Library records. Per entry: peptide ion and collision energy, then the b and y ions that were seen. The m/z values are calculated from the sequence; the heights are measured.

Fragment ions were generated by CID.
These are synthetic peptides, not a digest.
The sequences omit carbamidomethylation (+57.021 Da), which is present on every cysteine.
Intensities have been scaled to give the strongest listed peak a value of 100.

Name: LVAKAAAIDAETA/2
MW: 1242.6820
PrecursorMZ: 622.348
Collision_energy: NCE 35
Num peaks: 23
191.103 5 y2
213.160 3 b2
284.197 1 b3
320.145 3 y3
391.182 3 y4
412.292 4 b4
462.779 8 b10++
483.329 5 b5
506.209 43 y5
516.272 5 y11++
527.301 23 b11++
554.366 18 b6
565.806 24 y12++
577.824 87 b12++
690.330 8 y7
738.487 100 b8
761.368 2 y8
832.405 2 y9
853.514 13 b9
924.551 9 b10
960.500 2 y10
1031.537 7 y11
1053.594 31 b11

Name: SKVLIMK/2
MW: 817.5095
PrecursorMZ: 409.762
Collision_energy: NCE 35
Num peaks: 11
147.113 6 y1
216.134 23 b2
278.153 9 y2
315.203 9 b3
366.246 8 y6++
391.237 9 y3
428.287 5 b4
504.321 27 y4
541.371 8 b5
603.390 100 y5
672.411 13 b6

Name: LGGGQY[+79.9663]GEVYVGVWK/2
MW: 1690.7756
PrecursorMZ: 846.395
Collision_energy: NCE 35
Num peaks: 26
333.192 35 y2
413.214 5 b5
432.261 5 y3
489.282 79 y4
490.266 11 y8++
518.777 1 y9++
588.350 45 y5
640.292 3 y10++
656.244 12 b6
704.321 13 y11++
713.265 5 b7
732.832 22 y12++
751.414 100 y6
761.342 24 y13++
789.853 16 y14++
850.482 7 y7
941.376 38 b9
979.525 9 y8
1036.546 55 y9
1104.440 25 b10
1203.508 50 b11
1260.530 8 b12
1279.576 39 y10
1359.598 40 b13
1464.656 1 y12
1545.677 9 b14